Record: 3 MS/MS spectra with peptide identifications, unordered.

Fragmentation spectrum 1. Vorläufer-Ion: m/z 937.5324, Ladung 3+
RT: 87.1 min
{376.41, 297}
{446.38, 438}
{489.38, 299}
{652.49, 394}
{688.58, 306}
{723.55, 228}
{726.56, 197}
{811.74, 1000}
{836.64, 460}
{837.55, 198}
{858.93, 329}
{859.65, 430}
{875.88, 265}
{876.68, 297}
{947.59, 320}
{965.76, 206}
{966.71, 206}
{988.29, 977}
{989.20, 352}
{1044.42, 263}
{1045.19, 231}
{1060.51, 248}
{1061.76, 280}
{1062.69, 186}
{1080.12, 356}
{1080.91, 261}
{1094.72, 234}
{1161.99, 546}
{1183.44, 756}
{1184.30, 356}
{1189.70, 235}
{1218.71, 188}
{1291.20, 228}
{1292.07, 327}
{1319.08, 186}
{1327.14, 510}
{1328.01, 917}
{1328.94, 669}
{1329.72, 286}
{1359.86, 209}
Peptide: [+229.1629]-TDLEMQIEGLK[+229.1629]EELAYLK[+229.1629] [near certain, 99%]
PTMs: a TMT 6/10/11-plex tag on the N-terminus, a TMT 6/10/11-plex tag on K11 and a TMT 6/10/11-plex tag on K18 | Mass error: -0.1 ppm | Precursor neutral mass: 2809.575 Da
Fragment matches: 376.41 [y1], 489.38 [y2], 652.49 [y3], 723.55 [y4], 836.64 [y5], 965.76 [y6], 1094.72 [y7], 726.56 [y8^2], 811.74 [y10^2], 1183.44 [y16^2], 446.38 [b2], 688.58 [b4], 947.59 [b6], 1189.70 [b8], 1359.86 [b10], 858.93 [b11^2], 988.29 [b13^2], 1080.12 [b15^2], 1161.99 [b16^2], 837.55 [y5 isotope]

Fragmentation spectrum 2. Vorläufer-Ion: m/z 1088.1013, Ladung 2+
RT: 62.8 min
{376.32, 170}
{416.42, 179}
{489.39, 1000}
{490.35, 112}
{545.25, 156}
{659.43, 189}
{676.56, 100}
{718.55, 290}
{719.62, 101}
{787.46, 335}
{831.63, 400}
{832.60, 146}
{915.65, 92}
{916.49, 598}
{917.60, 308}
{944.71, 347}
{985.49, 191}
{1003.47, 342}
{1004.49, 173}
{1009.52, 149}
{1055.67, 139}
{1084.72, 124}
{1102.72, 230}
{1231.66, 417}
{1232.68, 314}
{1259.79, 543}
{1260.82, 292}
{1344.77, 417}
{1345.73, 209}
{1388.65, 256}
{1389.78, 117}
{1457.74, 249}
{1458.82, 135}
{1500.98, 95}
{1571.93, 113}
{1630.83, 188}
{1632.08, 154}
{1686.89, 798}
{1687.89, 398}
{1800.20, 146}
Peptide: [+229.1629]-SVENQESVEIINDLK[+229.1629] [near certain, 99%]
PTMs: a TMT 6/10/11-plex tag on the N-terminus and a TMT 6/10/11-plex tag on K15 | Mass error: +2.0 ppm | Precursor neutral mass: 2174.188 Da
Fragment matches: 376.32 [y1], 489.39 [y2], 718.55 [y4], 831.63 [y5], 944.71 [y6], 1259.79 [y9], 1388.65 [y10], 1630.83 [y12], 416.42 [b2], 545.25 [b3], 659.43 [b4], 787.46 [b5], 916.49 [b6], 1003.47 [b7], 1102.72 [b8], 1231.66 [b9], 1344.77 [b10], 1457.74 [b11], 1571.93 [b12], 1686.89 [b13], 1800.20 [b14], 1055.67 [y7-H2O], 985.49 [b7-H2O], 1084.72 [b8-H2O], 490.35 [y2 isotope], 719.62 [y4 isotope], 832.60 [y5 isotope], 917.60 [b6 isotope], 1004.49 [b7 isotope], 1232.68 [b9 isotope], 1260.82 [y9 isotope], 1345.73 [b10 isotope], 1389.78 [y10 isotope], 1458.82 [b11 isotope], 1687.89 [b13 isotope]

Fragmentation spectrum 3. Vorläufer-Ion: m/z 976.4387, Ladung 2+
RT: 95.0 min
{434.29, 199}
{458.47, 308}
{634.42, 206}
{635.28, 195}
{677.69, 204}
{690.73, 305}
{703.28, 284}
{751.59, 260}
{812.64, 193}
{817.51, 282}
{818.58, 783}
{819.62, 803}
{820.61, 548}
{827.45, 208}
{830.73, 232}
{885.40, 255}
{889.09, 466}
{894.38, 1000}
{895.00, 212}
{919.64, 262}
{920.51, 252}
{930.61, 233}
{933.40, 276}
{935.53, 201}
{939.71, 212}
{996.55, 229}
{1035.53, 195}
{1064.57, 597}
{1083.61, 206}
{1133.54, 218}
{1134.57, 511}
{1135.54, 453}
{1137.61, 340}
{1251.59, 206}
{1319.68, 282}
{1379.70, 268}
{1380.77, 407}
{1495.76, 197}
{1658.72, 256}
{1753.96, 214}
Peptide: [+229.1629]-FAWAIDMADEDYEF [near certain, 99%]
PTMs: a TMT 6/10/11-plex tag on the N-terminus | Mass error: +4.1 ppm | Precursor neutral mass: 1950.863 Da
Fragment matches: 458.47 [y3], 817.51 [y6], 1134.57 [y9], 634.42 [b3], 818.58 [b5], 933.40 [b6], 1064.57 [b7], 1379.70 [b10], 1135.54 [y9 isotope]

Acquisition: The sample under study is from Homo sapiens. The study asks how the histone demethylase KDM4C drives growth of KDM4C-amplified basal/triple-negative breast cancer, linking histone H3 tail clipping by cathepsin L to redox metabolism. Sample details: extract: KDM4C chromatin immunoprecipitation (RIME). The peptides come from proteins digested with trypsin. Acquired on LTQ Orbitrap Velos with CID. Fragment m/z values are accurate only to about 0.5.